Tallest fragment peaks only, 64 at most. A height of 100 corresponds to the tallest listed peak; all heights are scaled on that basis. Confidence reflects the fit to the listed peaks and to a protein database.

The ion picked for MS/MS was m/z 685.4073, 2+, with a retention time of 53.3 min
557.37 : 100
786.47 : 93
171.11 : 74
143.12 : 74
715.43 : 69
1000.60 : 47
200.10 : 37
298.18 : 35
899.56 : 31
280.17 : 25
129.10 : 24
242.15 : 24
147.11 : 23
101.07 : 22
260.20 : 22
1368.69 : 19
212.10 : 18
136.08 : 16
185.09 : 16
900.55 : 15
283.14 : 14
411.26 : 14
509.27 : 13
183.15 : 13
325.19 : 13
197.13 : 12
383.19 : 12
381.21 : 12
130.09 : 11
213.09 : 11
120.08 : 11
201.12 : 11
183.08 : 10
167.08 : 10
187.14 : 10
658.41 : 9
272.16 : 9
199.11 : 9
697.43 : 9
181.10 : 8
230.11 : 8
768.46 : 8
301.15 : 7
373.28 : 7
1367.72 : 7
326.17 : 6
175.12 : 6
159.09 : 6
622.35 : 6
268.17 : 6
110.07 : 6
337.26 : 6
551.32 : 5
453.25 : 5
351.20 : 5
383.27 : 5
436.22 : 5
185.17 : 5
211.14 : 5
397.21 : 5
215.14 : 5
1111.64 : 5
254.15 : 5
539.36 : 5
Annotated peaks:
  101.07 Imm-Q
  129.10 y1-H2O+
  130.09 y1-NH3+
  143.12 a2+
  147.11 y1+
  167.08 internal PS-H2O
  171.11 b2+
  181.10 internal TP-H2O
  185.09 internal PS
  187.14 internal TL-CO
  197.13 internal TL-H2O
  199.11 internal TP
  200.10 internal AQ
  201.12 internal SL
  212.10 internal QT-H2O
  215.14 internal TL
  230.11 internal QT
  242.15 b3+
  260.20 y2+
  280.17 internal PSL-H2O
  283.14 internal AQT-H2O
  298.18 internal PSL
  301.15 internal AQT
  373.28 y3+
  411.26 internal PSLL
  453.25 b5-H2O+
  539.36 y5-H2O+
  557.37 y5+
  658.41 y6+
  697.43 y7-H2O+
  715.43 y7+
  768.46 y8-H2O+
  786.47 y8+
  899.56 y9+
  1000.60 y10+
  1111.64 y11-NH3+
Candidate: GLAQTLAGTPSLLK
Certainty: very high
Molecular formula: C61H108N16O19 | Share of listed intensity explained: 79% | Protein: Uncharacterized protein (TPE_0893, S6A885) | Residues the ladder does not order: G1-L2, P10-S11

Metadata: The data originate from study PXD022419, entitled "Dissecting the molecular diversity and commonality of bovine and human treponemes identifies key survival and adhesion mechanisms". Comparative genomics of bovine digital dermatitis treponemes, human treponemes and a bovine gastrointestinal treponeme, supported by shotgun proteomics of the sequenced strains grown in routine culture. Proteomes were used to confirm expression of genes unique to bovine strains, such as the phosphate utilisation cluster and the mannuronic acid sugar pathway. Recorded for this sample: organism: Treponema pedis; material: cell pellet. The protease here was trypsin. The instrument used was Q Exactive.